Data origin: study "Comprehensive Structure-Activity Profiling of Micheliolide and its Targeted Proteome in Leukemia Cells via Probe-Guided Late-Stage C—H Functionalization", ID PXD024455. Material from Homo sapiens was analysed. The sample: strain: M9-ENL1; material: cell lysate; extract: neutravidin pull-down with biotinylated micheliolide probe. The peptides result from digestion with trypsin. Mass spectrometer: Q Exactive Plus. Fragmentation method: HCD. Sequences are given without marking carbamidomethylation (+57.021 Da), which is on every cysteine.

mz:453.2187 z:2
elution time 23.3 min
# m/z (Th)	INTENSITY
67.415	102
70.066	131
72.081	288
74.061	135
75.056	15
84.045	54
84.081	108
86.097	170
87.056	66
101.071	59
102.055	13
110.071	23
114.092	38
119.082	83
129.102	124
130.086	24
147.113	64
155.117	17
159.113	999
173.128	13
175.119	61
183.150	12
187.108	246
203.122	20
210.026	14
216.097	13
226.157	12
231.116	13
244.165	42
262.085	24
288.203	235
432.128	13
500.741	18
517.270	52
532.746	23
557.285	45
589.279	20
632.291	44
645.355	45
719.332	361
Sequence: SVSDNDIR
Match confidence: 0.99
Mods: none; Molecular formula: C35H60N12O16; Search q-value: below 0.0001; Observed mass: 904.423 Da
Peak assignments: {"y1": 175.119, "y2": 288.203, "y4": 517.270, "y6": 719.332, "b2": 187.108, "a2": 159.113, "immonium V": 72.081, "immonium L/I": 86.097, "immonium N": 87.056}